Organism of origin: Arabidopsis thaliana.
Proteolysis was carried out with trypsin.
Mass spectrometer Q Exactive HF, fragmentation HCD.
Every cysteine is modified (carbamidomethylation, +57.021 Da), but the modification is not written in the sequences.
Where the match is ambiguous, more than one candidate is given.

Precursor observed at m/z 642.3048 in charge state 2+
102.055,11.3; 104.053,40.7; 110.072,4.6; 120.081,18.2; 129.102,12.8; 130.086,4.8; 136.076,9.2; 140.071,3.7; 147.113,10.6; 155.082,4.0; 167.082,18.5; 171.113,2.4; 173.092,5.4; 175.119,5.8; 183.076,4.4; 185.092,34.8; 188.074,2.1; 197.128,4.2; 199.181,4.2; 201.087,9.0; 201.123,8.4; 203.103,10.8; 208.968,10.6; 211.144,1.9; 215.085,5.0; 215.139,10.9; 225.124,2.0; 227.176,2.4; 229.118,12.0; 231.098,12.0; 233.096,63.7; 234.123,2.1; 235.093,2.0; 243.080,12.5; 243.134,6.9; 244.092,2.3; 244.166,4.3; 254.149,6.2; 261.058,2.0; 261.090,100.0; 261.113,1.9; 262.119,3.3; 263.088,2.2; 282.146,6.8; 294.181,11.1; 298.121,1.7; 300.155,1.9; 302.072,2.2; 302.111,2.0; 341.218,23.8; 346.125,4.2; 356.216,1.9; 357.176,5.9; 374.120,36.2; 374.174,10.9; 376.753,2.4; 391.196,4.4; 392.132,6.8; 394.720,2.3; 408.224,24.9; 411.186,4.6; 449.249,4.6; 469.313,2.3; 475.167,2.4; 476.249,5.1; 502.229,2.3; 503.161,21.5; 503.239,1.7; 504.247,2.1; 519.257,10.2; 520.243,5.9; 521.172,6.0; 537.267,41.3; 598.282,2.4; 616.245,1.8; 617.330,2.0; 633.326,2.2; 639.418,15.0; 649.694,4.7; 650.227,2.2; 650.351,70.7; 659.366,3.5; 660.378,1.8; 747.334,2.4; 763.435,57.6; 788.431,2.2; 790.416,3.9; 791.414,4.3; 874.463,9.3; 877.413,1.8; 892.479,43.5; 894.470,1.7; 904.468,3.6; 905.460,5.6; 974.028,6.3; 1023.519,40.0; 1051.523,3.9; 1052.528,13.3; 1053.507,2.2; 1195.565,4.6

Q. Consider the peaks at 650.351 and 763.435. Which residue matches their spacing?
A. The gap amounts to 113.084; the matching residue is leucine or isoleucine (L/I) at residue mass 113.084.

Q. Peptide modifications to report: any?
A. No, there is none to report.

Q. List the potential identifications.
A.
#1 EMMEIIENFK (confidence 0.99)

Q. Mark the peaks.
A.
ion	m/z
a1	102.055
imm M	104.053
imm F	120.081
y1-H2O	129.102
y1-NH3	130.086
y1	147.113
int II-CO	199.181
int EI-CO	215.139
int EI-H2O	225.124
int II	227.176
a2	233.096
int NF-CO	234.123
int MM-CO	235.093
b2-H2O	243.080
int EI	243.134
int EN	244.092
b2	261.090
int NF	262.119
int MM	263.088
y2	294.181
int EII	356.216
int IEN	357.176
b3-H2O	374.120
int MEI	374.174
y3-NH3	391.196
b3	392.132
y3	408.224
b4-H2O	503.161
int IENF	504.247
y4-H2O	519.257
y4-NH3	520.243
b4	521.172
y4	537.267
b5-H2O	616.245
y5-NH3	633.326
y5	650.351
y6	763.435
y7-H2O	874.463
y7	892.479
y8	1023.519

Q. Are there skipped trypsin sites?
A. Zero.

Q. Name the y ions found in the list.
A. y1, y2, y3, y4, y5, y6, y7 and y8.